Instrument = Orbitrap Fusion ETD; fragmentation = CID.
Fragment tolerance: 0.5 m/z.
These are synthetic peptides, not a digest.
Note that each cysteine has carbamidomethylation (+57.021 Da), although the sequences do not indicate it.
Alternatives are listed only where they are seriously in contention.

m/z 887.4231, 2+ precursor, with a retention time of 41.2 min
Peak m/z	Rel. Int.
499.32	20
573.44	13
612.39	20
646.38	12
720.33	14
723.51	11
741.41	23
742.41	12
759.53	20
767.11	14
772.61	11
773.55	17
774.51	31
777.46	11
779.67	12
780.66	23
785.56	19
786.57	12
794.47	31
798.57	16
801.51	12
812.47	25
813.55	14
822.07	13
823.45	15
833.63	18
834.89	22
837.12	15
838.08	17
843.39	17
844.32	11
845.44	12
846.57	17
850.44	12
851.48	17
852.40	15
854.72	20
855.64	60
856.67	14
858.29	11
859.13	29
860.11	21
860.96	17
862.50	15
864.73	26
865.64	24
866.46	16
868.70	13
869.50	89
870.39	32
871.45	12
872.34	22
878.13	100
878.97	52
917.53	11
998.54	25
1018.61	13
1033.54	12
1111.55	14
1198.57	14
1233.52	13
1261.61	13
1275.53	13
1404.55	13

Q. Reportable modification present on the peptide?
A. Yes, oxidation on M4.

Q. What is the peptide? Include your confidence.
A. VSQM(+15.99)NSLEQELETIH
Certainty: firm

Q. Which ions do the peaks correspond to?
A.
499.32	y4
612.39	y5
741.41	y6
869.50	y7
998.54	y8
1111.55	y9
1198.57	y10
794.47	y13^2
838.08	y14^2
1033.54	b9
851.48	y7-18
646.38	b6-17
878.13	p-18^2
742.41	y6 iso1
870.39	y7 iso1

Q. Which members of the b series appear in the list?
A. b9.

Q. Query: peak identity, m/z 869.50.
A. At m/z 869.50 the ion is y7, which denotes the last 7 residues (QELETIH), charge 1+.

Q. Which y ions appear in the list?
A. y4, y5, y6, y7, y8, y9, y10, y13 and y14.